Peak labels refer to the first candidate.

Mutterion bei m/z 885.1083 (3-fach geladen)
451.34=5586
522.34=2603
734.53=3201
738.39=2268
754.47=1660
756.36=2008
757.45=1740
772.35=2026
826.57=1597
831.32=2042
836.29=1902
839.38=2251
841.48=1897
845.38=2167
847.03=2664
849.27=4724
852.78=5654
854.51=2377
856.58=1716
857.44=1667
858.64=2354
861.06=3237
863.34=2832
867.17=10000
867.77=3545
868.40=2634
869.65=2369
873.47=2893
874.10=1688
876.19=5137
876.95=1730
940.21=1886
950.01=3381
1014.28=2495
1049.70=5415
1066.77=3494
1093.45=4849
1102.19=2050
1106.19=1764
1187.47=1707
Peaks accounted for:
y1 +K[TMTpro]: 451.34
y2 +A: 522.34
y4 +DT: 738.39
y11^2: 734.53
y13^2 +GF: 836.29
y16^2 +EEP: 1014.28
y17^2 +A: 1049.70
y18^2 +L: 1106.19
b7: 756.36
b20^2: 1066.77
b21^2 +A: 1102.19
b16-H2O^2: 856.58
Hits:
1) SELLLAEEPGFLEGEDGEDTAK[TMTpro] (high, 90%)
Calculated mass: 2652.2979 Da
Precursor mass error: +2.0 ppm
Matched intensity: 29%
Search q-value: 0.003
From protein: WD repeat-containing protein 46 (WDR46, O15213)
Location: 149-170
Species: Homo sapiens
Observed mass: 2652.303 Da

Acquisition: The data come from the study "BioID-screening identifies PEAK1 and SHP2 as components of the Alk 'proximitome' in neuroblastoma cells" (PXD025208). Sample from Homo sapiens. Experimental condition: strain: neuroblastoma cell line expressing inducible ALK-BirA*; material: cells; extract: streptavidin pull-down of biotinylated proteins. Digested with trypsin. Fragmentation by CID; spectra measured on Orbitrap Fusion Lumos. MS2 resolution: low (0.5 m/z tolerance).